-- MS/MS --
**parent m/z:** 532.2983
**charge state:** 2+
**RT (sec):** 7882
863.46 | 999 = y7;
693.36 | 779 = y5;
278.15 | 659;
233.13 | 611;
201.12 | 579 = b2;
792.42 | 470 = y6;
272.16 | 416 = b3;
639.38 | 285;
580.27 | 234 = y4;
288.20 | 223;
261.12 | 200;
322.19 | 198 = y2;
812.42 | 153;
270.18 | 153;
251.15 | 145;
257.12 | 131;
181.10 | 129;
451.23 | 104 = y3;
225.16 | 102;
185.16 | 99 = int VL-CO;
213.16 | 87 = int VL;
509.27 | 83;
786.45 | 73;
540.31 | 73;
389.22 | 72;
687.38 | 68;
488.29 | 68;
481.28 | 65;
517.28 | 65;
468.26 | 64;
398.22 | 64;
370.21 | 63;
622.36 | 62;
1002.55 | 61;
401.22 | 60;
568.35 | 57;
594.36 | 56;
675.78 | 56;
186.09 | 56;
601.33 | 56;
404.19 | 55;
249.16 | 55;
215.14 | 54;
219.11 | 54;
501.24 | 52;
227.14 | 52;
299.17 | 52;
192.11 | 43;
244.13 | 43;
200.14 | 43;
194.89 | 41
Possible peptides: {"SLAVLEEFR": "90%"}
Monoisotopic mass: 1062.5710 Da | Precursor mass error: +10.4 ppm | Intensity explained: 47% | Bonds covered: 6 of 8 | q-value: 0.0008 | From protein: Uncharacterized N-acetyltransferase CT2212 (CT2212, P59599) | Residues: 74-82 | Residues whose order the peaks leave open: S1-L2, F8-R9

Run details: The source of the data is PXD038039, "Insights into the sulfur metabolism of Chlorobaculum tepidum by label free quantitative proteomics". The biological source of the sample is Chlorobaculum tepidum TLS. Recorded for this sample: material: whole cell lysate; time: 40 hours post incubation. Protease used: trypsin. Peptides were fragmented with HCD.